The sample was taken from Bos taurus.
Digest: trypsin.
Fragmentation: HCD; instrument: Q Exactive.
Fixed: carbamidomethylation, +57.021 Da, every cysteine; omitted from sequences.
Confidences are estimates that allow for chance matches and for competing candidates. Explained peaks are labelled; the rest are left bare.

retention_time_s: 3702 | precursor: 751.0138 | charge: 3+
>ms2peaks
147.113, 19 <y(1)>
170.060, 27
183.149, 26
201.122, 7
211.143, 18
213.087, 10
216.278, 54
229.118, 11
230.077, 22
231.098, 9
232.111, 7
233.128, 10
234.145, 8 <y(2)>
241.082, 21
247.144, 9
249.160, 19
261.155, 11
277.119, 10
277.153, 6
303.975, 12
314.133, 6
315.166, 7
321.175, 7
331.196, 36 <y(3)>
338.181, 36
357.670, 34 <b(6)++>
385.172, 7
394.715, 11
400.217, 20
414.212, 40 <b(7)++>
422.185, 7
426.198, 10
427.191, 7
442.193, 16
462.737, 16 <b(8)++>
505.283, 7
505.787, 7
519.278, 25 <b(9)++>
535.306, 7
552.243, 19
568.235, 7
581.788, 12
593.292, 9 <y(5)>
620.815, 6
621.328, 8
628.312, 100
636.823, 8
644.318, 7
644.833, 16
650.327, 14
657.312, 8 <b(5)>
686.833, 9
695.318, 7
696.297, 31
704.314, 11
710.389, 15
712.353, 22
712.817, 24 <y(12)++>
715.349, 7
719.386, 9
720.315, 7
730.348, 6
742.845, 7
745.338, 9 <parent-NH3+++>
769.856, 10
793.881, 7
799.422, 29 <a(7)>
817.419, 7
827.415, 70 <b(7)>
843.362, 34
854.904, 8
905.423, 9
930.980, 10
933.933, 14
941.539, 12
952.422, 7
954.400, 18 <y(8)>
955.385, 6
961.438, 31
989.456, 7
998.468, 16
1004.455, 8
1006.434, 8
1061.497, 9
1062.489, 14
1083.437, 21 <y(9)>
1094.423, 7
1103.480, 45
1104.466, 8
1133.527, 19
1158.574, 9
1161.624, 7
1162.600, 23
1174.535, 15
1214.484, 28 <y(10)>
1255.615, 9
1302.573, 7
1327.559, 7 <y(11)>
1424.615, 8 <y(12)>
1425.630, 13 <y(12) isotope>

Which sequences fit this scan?
YREAHGLPIMESNCFDPSK
Confidence in the match: confident, 99%

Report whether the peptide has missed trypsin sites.
Yes, 1; the enzyme did not cut after R2.